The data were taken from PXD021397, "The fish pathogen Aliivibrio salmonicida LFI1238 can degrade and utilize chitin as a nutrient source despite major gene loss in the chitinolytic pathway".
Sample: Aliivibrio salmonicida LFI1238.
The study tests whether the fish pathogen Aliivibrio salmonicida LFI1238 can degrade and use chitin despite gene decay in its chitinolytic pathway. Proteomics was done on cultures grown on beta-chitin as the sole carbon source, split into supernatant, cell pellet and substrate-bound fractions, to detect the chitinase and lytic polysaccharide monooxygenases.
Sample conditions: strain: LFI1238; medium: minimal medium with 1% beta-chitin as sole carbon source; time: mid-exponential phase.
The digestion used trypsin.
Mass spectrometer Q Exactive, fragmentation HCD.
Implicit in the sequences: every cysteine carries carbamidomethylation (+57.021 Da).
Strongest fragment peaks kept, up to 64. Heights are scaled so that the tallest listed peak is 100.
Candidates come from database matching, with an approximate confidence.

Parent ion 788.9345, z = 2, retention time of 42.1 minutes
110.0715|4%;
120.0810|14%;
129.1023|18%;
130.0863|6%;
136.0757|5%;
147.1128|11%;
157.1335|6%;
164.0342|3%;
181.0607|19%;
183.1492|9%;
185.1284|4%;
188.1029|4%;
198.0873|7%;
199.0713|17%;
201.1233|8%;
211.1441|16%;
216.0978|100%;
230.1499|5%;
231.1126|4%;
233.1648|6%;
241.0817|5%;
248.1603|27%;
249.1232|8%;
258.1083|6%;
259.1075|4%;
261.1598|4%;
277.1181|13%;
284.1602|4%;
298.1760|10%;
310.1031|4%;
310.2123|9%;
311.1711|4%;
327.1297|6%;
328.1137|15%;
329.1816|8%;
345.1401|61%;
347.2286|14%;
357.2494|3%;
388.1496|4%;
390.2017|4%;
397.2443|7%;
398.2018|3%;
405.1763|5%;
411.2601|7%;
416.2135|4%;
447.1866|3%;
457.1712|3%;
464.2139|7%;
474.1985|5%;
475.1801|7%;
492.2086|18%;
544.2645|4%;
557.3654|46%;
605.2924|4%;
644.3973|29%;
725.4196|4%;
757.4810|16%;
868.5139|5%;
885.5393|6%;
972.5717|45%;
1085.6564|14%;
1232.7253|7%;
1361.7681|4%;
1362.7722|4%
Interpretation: SQEFISQLSPLVTK (0.99)
Monoisotopic mass: 1575.8508 Da | Precursor error: +2.3 ppm | Explained intensity: 89% | Backbone bonds with an ion: 11 of 13 | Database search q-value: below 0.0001 | Species: Aliivibrio salmonicida | Measured neutral mass: 1575.854 Da
Peak identities: immonium F 120.0810, y1-H2O 129.1023, y1-NH3 130.0863, y1 147.1128, int. PL-CO 183.1492, a2 188.1029, b2-H2O 198.0873, b2-NH3 199.0713, int. IS 201.1233, int. PL 211.1441, b2 216.0978, y2-H2O 230.1499, int. FI-CO 233.1648, y2 248.1603, int. EF-CO 249.1232, int. QE 258.1083, int. EF-H2O 259.1075, int. FI 261.1598, int. EF 277.1181, int. LSP 298.1760, int. PLV 310.2123, int. ISQ-H2O 311.1711, b3-H2O 327.1297, b3-NH3 328.1137, int. ISQ 329.1816, b3 345.1401, y3 347.2286, int. EFI 390.2017, int. SPLV 397.2443, int. QEF 405.1763, int. LSPL 411.2601, int. SQLS 416.2135, a4 464.2139, b4-H2O 474.1985, b4-NH3 475.1801, b4 492.2086, y5 557.3654, b5 605.2924, y6 644.3973, y7 757.4810, y8-NH3 868.5139, y8 885.5393, y9 972.5717, y10 1085.6564, y11 1232.7253, y12 1361.7681, y12 isotope 1362.7722